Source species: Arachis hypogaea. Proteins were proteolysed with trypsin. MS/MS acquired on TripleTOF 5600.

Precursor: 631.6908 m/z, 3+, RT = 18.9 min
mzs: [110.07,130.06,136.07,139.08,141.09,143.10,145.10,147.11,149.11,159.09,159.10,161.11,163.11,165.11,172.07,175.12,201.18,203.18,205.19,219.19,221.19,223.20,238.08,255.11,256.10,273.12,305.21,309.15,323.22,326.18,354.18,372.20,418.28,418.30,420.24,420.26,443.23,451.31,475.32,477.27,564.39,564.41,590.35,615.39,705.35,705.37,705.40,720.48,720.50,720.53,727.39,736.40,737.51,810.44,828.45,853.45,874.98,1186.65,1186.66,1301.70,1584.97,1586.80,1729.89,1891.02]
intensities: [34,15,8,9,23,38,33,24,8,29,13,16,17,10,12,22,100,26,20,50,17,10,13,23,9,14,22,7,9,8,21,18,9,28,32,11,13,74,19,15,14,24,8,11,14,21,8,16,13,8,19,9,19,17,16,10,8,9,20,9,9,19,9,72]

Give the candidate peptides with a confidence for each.
(itraq8)-LGHDTVVDGMIK(itraq8)
Estimated probability: 99%
Close rivals: nothing close

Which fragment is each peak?
451.31  y1
564.41  y2
418.30  b1
475.32  b2
727.39  b4
828.45  b5
810.44  b5-H2O

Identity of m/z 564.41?
The peak at m/z 564.41 belongs to y2, i.e. the last 2 residues (IK), charge 1+.